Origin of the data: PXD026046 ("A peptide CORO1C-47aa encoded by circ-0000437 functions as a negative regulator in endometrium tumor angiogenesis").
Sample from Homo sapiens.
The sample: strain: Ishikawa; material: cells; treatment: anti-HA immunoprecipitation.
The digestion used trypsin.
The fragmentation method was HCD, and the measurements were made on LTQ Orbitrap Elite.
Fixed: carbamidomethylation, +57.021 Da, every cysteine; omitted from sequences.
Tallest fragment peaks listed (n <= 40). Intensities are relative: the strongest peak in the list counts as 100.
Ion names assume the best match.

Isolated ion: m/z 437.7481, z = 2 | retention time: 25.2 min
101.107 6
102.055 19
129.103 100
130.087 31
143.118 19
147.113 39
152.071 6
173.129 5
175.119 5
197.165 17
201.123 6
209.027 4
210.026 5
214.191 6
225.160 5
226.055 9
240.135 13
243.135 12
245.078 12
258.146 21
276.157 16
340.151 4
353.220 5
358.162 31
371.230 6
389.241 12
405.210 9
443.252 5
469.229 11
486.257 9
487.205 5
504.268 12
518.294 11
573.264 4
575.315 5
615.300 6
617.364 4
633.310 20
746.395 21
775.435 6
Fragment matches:
  147.113 y1
  276.157 y2
  389.241 y3
  504.268 y4
  633.310 y5
  746.395 y6
  371.230 b3
  486.257 b4
  129.103 y1-H2O
  130.087 y1-NH3
  258.146 y2-H2O
  615.300 y5-H2O
  225.160 b2-NH3
  353.220 b3-H2O
  469.229 b4-NH3
  101.107 a1
  214.191 a2
  243.135 internal IE
  245.078 internal ED
  340.151 internal IED-H2O
  358.162 internal IED
  487.205 internal EDLE
  102.055 immonium E
Rank 1: KIEDLEK
Confidence: fairly high
Lower-ranked matches: -
Modified residues: none | Formula: C38H67N9O14 | Calculated mass: 873.4807 Da | Precursor mass error: +1.0 ppm | Share of listed intensity explained: 76% | Bonds covered: 6 of 6 | Precursor neutral mass: 873.482 Da | Residues the ladder does not order: none